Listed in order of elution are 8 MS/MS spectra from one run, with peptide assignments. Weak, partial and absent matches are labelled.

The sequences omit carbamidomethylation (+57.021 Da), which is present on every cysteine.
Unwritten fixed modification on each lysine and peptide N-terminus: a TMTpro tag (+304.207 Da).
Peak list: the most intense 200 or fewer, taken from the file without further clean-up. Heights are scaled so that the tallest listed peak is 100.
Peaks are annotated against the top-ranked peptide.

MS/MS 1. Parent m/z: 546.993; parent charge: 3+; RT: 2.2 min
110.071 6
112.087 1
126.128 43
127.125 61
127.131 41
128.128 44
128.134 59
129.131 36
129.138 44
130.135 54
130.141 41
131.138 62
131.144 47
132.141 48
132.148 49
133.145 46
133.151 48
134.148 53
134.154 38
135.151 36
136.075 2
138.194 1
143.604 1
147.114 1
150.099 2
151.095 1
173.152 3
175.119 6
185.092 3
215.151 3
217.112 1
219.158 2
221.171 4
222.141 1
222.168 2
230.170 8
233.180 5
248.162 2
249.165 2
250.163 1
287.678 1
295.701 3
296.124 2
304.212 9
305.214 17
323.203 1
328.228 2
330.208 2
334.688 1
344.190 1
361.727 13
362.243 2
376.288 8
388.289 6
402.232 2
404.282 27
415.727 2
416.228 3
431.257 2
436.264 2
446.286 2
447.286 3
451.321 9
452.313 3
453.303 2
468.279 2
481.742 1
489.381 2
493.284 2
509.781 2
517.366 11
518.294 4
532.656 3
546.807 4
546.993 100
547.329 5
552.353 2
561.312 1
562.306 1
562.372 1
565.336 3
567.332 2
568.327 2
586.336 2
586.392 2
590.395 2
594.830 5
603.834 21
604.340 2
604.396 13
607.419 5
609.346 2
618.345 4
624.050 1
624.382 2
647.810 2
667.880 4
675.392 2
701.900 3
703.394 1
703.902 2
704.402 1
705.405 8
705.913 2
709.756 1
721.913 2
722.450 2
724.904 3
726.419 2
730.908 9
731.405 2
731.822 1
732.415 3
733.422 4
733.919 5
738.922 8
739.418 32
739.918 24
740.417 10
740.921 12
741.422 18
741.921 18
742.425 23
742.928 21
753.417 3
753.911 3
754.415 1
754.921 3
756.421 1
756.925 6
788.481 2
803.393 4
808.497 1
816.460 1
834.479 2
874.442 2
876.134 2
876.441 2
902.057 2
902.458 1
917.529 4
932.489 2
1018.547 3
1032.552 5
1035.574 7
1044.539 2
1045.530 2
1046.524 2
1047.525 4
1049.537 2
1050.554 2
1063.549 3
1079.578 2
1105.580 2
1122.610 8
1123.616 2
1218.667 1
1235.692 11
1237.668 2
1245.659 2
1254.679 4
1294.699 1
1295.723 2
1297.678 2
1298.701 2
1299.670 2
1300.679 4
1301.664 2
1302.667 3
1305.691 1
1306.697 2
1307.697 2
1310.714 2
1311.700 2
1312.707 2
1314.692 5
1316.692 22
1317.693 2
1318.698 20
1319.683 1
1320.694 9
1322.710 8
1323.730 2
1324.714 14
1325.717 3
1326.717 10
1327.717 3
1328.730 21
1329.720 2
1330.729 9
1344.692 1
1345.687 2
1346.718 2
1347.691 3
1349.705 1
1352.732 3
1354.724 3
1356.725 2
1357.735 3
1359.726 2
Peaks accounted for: y1 = 451.321, y2 = 607.419, y2(2+) = 304.212, y3 = 722.450, y3(2+) = 361.727, y6 = 1035.574, y6(2+) = 518.294, y7 = 1122.610, y8 = 1235.692, y8(2+) = 618.345, b1 = 404.282, b2 = 517.366, b3 = 604.396, b5 = 788.481, b6 = 917.529, b7 = 1032.552, b8(2+) = 594.830, y2-NH3 = 590.395, y2-NH3(2+) = 295.701, y6-NH3 = 1018.547, y6-NH3(2+) = 509.781, y7-NH3 = 1105.580, y8-NH3 = 1218.667, y8-H2O(2+) = 609.346, b3-H2O = 586.392, a1 = 376.288, p(3+) = 546.993, imm R-NH3 = 112.087, cleaved tag = 305.214, reporter ion = 126.128, reporter ion = 127.125, reporter ion = 127.131, reporter ion = 128.128, reporter ion = 128.134, reporter ion = 129.131, reporter ion = 129.138, reporter ion = 130.135, reporter ion = 130.141, reporter ion = 131.138, reporter ion = 131.144, reporter ion = 132.141, reporter ion = 132.148, reporter ion = 133.145, reporter ion = 133.151, reporter ion = 134.148, reporter ion = 134.154, reporter ion = 135.151, p(3+) iso1 = 547.329, y7 iso1 = 1123.616
Ranked matches:
1. VISPSEDRK 99%

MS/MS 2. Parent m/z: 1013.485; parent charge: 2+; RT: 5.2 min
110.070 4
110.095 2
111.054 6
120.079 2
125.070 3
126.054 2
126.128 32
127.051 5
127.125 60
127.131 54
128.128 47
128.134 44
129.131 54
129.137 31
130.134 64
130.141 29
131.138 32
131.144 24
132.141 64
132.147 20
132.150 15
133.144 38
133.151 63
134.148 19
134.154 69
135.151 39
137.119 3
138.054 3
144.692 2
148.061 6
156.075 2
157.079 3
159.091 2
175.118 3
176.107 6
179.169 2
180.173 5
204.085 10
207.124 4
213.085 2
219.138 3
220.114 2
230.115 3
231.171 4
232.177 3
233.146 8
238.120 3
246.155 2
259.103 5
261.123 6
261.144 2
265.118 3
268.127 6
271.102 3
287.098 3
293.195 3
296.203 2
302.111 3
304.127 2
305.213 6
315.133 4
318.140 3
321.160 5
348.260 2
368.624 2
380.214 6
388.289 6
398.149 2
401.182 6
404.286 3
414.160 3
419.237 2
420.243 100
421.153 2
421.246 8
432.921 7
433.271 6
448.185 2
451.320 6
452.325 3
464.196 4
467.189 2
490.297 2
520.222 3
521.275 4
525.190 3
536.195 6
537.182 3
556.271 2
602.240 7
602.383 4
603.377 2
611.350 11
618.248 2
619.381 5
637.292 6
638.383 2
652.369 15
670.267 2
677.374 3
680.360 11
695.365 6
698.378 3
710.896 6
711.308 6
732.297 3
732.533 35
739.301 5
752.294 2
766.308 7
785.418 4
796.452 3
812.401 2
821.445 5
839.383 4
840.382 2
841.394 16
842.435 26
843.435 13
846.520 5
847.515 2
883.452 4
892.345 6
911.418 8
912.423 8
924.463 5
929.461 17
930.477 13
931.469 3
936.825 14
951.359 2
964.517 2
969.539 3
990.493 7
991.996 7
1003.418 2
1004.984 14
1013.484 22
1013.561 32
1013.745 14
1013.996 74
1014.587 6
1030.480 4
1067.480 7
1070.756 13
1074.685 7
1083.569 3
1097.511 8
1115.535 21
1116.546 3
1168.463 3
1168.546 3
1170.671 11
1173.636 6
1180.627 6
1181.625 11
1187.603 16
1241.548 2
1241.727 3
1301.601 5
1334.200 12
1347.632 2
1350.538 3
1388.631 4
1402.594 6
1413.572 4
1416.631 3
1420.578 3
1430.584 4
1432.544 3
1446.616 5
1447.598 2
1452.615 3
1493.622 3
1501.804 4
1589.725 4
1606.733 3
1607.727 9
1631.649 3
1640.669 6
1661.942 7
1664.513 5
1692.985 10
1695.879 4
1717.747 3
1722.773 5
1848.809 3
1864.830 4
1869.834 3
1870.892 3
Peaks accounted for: y1 = 451.320, y2 = 611.350, y3 = 698.378, y4 = 785.418, y5 = 842.435, y6 = 929.461, y7 = 1115.535, y11 = 1606.733, b1 = 420.243, b3 = 680.360, b5 = 911.418, b6 = 1097.511, b8 = 1241.548, y11-NH3 = 1589.725, a3 = 652.369, p-NH3(2+) = 1004.984, p(2+) = 1013.484, int PYC = 421.153, imm W = 159.091, cleaved tag = 305.213, reporter ion = 126.128, reporter ion = 127.125, reporter ion = 127.131, reporter ion = 128.128, reporter ion = 128.134, reporter ion = 129.131, reporter ion = 129.137, reporter ion = 130.134, reporter ion = 130.141, reporter ion = 131.138, reporter ion = 131.144, reporter ion = 132.141, reporter ion = 132.147, reporter ion = 132.150, reporter ion = 133.144, reporter ion = 133.151, reporter ion = 134.148, reporter ion = 134.154, reporter ion = 135.151, b1 iso1 = 421.246, y1 iso1 = 452.325, y5 iso1 = 843.435, b5 iso1 = 912.423, y7 iso1 = 1116.546
Ranked matches:
1. DPYCAWSGSSCK 99%

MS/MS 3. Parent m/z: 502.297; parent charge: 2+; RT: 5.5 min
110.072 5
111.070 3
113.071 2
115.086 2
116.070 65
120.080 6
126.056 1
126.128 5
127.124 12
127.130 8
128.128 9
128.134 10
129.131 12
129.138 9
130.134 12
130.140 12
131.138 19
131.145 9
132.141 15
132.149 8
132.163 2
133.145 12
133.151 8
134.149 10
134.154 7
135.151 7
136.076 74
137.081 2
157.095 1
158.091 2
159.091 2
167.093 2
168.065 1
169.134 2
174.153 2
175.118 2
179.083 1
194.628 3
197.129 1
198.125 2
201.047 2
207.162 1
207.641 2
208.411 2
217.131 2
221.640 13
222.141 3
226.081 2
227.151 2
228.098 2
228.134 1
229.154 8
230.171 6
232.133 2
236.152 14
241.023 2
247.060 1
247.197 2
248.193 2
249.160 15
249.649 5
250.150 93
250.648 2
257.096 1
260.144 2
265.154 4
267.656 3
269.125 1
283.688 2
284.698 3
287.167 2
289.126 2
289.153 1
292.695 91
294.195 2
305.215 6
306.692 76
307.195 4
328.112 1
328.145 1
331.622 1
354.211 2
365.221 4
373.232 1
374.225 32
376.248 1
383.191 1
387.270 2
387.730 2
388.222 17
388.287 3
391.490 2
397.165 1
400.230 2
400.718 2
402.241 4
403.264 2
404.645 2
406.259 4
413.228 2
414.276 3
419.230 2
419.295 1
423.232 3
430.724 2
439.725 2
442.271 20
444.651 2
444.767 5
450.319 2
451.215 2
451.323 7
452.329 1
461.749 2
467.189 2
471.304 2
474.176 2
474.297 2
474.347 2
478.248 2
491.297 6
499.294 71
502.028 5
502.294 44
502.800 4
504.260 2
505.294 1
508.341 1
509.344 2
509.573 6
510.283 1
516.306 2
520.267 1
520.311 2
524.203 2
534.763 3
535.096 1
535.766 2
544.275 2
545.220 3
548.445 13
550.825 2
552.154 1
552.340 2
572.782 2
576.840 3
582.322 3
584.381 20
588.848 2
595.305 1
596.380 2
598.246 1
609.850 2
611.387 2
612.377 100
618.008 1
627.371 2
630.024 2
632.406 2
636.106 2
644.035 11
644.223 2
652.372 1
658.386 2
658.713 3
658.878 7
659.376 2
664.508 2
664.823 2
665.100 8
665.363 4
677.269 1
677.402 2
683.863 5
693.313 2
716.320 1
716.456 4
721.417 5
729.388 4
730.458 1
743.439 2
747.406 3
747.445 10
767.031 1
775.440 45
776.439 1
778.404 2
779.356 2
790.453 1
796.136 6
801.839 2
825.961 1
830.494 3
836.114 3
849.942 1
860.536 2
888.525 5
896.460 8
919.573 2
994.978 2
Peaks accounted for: nothing assigned
Ranked matches: unassigned

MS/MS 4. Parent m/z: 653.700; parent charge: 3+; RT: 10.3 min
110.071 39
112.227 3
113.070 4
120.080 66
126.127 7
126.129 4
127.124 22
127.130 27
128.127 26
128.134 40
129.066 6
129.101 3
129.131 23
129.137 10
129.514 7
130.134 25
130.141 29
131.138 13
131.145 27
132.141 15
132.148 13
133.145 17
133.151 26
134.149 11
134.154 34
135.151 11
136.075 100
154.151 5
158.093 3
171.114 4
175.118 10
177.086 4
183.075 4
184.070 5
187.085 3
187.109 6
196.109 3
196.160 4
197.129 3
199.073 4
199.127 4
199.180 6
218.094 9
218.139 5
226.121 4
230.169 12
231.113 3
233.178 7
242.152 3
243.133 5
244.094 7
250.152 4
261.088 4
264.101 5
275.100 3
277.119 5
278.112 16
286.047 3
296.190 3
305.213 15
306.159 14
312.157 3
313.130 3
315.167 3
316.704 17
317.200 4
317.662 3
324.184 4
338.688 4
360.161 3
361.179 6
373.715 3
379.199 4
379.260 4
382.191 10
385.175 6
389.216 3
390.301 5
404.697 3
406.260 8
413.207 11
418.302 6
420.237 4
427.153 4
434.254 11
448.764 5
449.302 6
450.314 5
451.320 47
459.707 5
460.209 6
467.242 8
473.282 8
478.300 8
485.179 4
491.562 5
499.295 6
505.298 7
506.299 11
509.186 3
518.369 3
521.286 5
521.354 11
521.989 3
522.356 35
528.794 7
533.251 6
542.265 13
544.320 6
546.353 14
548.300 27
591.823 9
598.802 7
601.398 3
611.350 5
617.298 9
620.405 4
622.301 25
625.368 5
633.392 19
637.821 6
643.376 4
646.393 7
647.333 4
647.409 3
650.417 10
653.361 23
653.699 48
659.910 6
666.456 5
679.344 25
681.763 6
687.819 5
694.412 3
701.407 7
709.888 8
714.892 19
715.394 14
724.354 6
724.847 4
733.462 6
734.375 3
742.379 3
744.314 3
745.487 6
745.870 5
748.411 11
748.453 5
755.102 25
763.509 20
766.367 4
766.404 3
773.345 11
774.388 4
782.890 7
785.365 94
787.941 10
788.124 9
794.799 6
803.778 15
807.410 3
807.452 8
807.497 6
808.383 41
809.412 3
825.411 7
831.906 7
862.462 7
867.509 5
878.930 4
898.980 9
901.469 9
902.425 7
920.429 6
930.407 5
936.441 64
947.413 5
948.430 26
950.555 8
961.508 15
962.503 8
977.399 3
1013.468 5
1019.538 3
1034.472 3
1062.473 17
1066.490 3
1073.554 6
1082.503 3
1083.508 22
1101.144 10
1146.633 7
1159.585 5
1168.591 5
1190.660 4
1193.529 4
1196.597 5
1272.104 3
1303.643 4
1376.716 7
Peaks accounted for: y1 = 451.320, y2 = 522.356, y3 = 650.417, b1 = 434.254, b2 = 548.300, b3 = 679.344, b4 = 808.383, b5 = 936.441, b6 = 1083.508, b7 = 1196.597, y3-NH3 = 633.392, y3-NH3(2+) = 317.200, y4-H2O = 745.487, b6-NH3 = 1066.490, a1 = 406.260, p(3+) = 653.699, int QFI = 389.216, imm F = 120.080, cleaved tag = 305.213, reporter ion = 126.127, reporter ion = 126.129, reporter ion = 127.124, reporter ion = 127.130, reporter ion = 128.127, reporter ion = 128.134, reporter ion = 129.131, reporter ion = 129.137, reporter ion = 130.134, reporter ion = 130.141, reporter ion = 131.138, reporter ion = 131.145, reporter ion = 132.141, reporter ion = 132.148, reporter ion = 133.145, reporter ion = 133.151, reporter ion = 134.149, reporter ion = 134.154, reporter ion = 135.151
Ranked matches:
1. ENMEQFIIQAK 99%

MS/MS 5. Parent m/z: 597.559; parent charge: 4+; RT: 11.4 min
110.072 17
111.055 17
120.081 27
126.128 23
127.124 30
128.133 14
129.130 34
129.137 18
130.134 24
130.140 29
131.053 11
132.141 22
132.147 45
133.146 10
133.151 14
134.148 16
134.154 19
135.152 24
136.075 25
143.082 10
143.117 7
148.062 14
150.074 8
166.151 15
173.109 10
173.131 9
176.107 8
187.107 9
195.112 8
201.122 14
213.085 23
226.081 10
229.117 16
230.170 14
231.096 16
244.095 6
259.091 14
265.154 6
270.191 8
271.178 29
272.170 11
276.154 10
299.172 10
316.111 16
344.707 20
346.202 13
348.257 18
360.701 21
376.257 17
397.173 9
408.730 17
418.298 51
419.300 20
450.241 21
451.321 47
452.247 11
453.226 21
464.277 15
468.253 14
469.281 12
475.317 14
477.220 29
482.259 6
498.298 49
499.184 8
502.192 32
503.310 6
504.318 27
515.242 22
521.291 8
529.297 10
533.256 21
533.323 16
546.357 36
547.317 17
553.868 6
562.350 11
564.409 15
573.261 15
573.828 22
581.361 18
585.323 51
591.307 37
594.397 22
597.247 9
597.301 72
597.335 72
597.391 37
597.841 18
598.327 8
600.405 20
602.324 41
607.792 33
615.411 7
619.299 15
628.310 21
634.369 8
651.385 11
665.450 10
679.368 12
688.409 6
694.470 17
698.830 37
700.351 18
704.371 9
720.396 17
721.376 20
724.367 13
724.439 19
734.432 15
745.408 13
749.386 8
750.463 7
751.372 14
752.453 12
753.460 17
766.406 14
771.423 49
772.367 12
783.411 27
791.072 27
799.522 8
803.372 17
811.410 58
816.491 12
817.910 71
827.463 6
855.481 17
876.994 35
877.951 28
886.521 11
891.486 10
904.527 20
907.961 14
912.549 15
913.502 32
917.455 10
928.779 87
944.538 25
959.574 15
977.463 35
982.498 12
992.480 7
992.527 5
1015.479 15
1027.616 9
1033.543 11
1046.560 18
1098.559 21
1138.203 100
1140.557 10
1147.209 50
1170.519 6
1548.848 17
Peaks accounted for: y5 = 547.317, y7 = 721.376, y9 = 891.486, b1 = 376.257, b3 = 504.318, b4 = 651.385, b5 = 811.410, b8 = 1140.557, y2-H2O = 270.191, y2-NH3 = 271.178, y5-H2O(2+) = 265.154, y7-NH3 = 704.371, y8-H2O(2+) = 408.730, a1 = 348.257, a5 = 783.411, imm F = 120.081, reporter ion = 126.128, reporter ion = 127.124, reporter ion = 128.133, reporter ion = 129.130, reporter ion = 129.137, reporter ion = 130.134, reporter ion = 130.140, reporter ion = 132.141, reporter ion = 132.147, reporter ion = 133.146, reporter ion = 133.151, reporter ion = 134.148, reporter ion = 134.154, reporter ion = 135.152
Ranked matches:
1. AGAFCLSEDAGLGISSTASLR 90%

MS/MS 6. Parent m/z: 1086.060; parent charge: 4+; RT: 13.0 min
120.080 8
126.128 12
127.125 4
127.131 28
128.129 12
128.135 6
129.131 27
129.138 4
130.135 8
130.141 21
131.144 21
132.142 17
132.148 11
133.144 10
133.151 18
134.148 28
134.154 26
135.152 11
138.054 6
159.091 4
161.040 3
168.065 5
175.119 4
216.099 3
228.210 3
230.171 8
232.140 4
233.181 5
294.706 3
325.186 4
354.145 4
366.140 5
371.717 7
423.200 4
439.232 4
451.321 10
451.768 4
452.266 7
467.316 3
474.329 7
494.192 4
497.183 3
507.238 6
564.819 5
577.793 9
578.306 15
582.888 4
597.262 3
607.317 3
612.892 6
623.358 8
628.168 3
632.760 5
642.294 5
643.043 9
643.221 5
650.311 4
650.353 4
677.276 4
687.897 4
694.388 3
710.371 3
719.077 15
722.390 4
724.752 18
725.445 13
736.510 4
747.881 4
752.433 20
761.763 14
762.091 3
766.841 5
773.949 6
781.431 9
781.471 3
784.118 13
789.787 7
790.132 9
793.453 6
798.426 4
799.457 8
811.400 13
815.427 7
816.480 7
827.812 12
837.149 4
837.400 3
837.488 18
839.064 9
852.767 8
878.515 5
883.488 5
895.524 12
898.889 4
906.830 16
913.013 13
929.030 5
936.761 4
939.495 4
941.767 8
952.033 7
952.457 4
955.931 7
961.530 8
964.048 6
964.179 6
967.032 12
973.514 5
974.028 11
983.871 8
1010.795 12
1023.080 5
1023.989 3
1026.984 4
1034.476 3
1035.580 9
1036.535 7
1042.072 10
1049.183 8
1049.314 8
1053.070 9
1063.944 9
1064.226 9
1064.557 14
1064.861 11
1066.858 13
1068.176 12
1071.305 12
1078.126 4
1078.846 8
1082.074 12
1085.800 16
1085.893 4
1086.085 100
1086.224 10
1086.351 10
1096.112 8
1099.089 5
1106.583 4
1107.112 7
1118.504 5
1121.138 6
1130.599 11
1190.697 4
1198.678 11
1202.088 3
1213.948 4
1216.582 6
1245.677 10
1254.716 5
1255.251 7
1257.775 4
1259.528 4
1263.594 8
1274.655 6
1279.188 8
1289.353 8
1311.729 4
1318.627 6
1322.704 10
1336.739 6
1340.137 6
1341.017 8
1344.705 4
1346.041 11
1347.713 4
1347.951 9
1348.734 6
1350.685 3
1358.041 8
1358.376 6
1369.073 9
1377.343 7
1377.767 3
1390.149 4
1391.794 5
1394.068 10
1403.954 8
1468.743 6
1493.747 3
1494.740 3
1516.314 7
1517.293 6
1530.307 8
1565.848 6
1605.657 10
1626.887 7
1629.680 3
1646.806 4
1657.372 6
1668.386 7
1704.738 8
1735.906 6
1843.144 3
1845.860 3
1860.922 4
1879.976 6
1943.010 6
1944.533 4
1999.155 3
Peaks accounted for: y1 = 175.119, y2 = 232.140, y10 = 1118.504, y14 = 1605.657, y15 = 1704.738, b3(2+) = 474.329, b10(2+) = 895.524, b11(2+) = 964.048, b11(3+) = 643.043, b13(3+) = 719.077, b14(3+) = 761.763, b15(2+) = 1198.678, b15(3+) = 799.457, b16(3+) = 837.149, b23-NH3(2+) = 1668.386, imm F = 120.080, reporter ion = 126.128, reporter ion = 127.125, reporter ion = 127.131, reporter ion = 128.129, reporter ion = 128.135, reporter ion = 129.131, reporter ion = 129.138, reporter ion = 130.135, reporter ion = 130.141, reporter ion = 131.144, reporter ion = 132.142, reporter ion = 132.148, reporter ion = 133.144, reporter ion = 133.151, reporter ion = 134.148, reporter ion = 134.154, reporter ion = 135.152, b14(3+) iso1 = 762.091
Ranked matches:
1. KPLNFQNLPEHLDQLLQVDNEEEESQGQVEGR 85%

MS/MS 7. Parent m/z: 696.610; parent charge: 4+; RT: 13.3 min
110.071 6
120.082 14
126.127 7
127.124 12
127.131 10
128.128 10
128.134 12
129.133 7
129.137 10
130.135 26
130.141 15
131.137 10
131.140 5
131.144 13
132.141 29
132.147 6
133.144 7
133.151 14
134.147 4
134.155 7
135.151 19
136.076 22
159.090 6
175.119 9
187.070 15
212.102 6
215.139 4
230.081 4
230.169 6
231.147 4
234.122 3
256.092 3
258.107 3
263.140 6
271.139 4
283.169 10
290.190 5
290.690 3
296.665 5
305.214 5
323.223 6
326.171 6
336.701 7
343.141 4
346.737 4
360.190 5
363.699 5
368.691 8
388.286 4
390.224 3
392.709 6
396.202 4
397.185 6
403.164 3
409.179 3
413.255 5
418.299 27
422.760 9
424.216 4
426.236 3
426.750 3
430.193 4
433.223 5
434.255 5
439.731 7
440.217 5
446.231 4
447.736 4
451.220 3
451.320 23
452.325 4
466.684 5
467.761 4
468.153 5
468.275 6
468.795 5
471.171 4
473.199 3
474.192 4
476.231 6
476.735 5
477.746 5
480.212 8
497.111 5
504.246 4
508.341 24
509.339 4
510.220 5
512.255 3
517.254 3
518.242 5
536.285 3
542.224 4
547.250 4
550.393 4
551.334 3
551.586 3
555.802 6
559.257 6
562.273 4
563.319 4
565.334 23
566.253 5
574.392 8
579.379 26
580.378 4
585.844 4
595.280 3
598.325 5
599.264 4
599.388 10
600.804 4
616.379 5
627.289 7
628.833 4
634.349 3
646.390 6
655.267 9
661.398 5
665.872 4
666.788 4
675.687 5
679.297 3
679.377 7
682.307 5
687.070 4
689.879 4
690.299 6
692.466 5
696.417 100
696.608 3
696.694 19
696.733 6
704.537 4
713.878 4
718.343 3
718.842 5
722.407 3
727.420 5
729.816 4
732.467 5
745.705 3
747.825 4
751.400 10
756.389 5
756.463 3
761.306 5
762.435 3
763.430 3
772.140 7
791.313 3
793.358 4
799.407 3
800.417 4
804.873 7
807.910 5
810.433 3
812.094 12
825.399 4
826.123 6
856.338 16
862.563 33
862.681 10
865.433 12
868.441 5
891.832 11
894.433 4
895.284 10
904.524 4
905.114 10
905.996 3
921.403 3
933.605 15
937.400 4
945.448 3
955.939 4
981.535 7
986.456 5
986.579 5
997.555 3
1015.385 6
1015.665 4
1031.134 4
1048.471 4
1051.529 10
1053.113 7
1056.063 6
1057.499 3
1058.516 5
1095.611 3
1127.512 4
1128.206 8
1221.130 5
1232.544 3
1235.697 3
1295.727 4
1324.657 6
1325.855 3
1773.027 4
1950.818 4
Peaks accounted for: y1 = 451.320, y2 = 508.341, y3 = 579.379, y3(2+) = 290.190, y4 = 692.466, y4(2+) = 346.737, y7(2+) = 551.334, y10(2+) = 665.872, y11(2+) = 722.407, b1 = 418.299, b2 = 565.334, b3 = 679.377, b5 = 865.433, p(4+) = 696.608, int GEA = 258.107, imm F = 120.082, imm Y = 136.076, cleaved tag = 305.214, reporter ion = 126.127, reporter ion = 127.124, reporter ion = 127.131, reporter ion = 128.128, reporter ion = 128.134, reporter ion = 129.133, reporter ion = 129.137, reporter ion = 130.135, reporter ion = 130.141, reporter ion = 131.137, reporter ion = 131.140, reporter ion = 131.144, reporter ion = 132.141, reporter ion = 132.147, reporter ion = 133.144, reporter ion = 133.151, reporter ion = 134.147, reporter ion = 134.155, reporter ion = 135.151, y3(2+) iso1 = 290.690, y1 iso1 = 452.325, y3 iso1 = 580.378
Ranked matches:
1. IM(ox)NGEADAMSLDGGFVYIAGK 90%

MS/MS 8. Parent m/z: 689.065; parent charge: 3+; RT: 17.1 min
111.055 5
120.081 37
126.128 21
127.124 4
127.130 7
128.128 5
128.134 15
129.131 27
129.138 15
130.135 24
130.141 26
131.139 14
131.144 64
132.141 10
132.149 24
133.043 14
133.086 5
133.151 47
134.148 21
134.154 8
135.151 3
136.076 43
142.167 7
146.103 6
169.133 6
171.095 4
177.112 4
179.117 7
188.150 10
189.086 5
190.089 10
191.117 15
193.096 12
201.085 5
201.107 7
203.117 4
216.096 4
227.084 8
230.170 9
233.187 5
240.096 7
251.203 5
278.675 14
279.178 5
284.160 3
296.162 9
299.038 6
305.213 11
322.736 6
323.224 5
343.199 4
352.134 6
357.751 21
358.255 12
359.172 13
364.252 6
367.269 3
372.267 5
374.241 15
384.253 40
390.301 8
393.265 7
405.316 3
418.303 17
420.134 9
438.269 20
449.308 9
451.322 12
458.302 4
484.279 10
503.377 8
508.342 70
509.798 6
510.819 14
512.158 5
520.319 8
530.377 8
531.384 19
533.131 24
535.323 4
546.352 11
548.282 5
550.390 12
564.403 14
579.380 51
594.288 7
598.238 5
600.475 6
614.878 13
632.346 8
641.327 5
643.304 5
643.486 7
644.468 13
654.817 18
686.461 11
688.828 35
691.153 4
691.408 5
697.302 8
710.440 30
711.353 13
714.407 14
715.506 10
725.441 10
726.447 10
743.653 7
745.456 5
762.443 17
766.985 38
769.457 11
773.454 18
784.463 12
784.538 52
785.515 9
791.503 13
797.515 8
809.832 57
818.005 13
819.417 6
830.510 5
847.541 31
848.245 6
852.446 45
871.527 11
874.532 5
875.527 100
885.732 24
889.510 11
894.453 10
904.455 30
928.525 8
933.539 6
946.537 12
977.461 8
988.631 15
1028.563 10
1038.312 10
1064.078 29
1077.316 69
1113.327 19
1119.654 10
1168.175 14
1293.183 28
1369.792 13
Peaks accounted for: y1 = 451.322, y2 = 508.342, y3 = 579.380, y4 = 726.447, y5 = 889.510, y6 = 946.537, b1 = 418.303, b2 = 531.384, b3 = 644.468, b4 = 715.506, b5 = 875.527, b6 = 988.631, b7 = 1119.654, a1 = 390.301, a5 = 847.541, int MGY = 352.134, imm F = 120.081, imm C(cam) = 133.043, imm Y = 136.076, cleaved tag = 305.213, reporter ion = 126.128, reporter ion = 127.124, reporter ion = 127.130, reporter ion = 128.128, reporter ion = 128.134, reporter ion = 129.131, reporter ion = 129.138, reporter ion = 130.135, reporter ion = 130.141, reporter ion = 131.139, reporter ion = 131.144, reporter ion = 132.141, reporter ion = 132.149, reporter ion = 133.151, reporter ion = 134.148, reporter ion = 134.154, reporter ion = 135.151
Ranked matches:
1. LILACIMGYFAGK 99%

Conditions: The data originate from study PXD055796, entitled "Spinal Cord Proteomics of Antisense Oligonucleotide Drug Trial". Taxonomy: Homo sapiens. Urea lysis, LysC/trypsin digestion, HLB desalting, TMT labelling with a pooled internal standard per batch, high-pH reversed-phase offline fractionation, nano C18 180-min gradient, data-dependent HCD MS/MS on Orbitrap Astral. Sample details: run type: fraction series; material: spinal cord tissue; extract: high-pH reversed-phase peptide fraction; fraction: 87. Digestion enzyme: trypsin. For these measurements the instrument was Orbitrap Astral and fragmentation was done by HCD.